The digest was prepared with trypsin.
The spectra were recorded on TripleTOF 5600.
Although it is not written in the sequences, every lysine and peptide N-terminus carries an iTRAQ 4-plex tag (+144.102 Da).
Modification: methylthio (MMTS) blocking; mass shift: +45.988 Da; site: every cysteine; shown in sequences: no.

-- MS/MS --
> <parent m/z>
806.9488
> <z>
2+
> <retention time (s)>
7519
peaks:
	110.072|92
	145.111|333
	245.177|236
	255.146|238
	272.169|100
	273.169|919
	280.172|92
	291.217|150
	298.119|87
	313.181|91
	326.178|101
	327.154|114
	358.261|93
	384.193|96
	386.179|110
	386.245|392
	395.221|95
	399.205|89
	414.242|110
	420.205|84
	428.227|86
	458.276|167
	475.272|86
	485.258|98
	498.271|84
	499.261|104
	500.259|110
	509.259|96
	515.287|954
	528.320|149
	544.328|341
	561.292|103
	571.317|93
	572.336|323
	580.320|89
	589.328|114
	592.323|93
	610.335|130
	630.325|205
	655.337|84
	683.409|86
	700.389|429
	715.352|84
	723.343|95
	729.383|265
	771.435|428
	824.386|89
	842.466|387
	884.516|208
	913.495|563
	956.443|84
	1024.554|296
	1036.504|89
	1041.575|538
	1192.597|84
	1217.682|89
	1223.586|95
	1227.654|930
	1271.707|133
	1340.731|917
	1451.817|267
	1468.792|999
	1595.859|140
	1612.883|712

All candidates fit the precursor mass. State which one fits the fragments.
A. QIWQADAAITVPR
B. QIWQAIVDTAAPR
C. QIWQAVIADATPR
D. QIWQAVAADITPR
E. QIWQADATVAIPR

QIWQAIVDTAAPR (B). A count of matched b and y ions gives 11 for A, 16 for B, 12 for C, 11 for D and 11 for E.

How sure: 0.99
Fragment assignments:
y5	515.287
y11	1227.654
b1	273.169
y12	1340.731
parent	1612.883
y9	913.495
y10	1041.575
b4	700.389
b5	771.435
b2	386.245
y8	842.466
a3	544.328
tag ion	145.111
b3	572.336
y10-NH3	1024.554
y7	729.383
y2-NH3	255.146
a1	245.177
b6	884.516
y6	630.325
y4	414.242
WQA internal	386.179
y3-NH3	326.178
y2	272.169
a2	358.261
IWQ internal	428.227
y5-NH3	498.271